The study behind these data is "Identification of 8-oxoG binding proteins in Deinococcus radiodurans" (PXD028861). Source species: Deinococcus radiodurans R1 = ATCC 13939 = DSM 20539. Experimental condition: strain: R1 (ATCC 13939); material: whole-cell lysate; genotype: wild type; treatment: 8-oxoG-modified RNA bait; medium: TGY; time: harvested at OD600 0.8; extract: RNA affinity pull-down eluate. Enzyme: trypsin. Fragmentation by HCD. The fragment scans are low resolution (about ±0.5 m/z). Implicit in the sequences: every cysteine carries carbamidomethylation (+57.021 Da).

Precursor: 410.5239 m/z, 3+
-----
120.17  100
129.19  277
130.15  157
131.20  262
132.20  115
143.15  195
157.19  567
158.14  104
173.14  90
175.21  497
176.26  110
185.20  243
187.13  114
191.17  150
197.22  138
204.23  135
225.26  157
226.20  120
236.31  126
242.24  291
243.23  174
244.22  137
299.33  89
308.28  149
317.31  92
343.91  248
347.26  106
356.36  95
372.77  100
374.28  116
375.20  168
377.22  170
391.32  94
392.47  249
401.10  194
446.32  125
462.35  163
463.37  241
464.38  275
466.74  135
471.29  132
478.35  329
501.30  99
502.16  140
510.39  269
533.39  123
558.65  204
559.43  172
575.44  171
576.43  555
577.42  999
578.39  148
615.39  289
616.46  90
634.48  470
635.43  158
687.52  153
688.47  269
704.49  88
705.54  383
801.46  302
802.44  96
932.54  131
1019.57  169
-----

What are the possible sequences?
* LPSMGEHTSDR (firm, 99%)

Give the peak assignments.
mz,ion
157.19,y1-H2O
175.21,y1
478.35,y4
801.46,y7
615.39,y5 or b6
510.39,y9++
1019.57,y9
308.28,y5++ or b6++
466.74,y8++
932.54,y8
372.77,y6++
802.44,y7 isotope
299.33,b6-H2O++ or y5-H2O++

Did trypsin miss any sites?
Zero.

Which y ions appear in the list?
y1, y4, y6, y7, y8 and y9.

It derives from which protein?
Ribonuclease R (rnr, Q9RXG0), residues 597 to 607.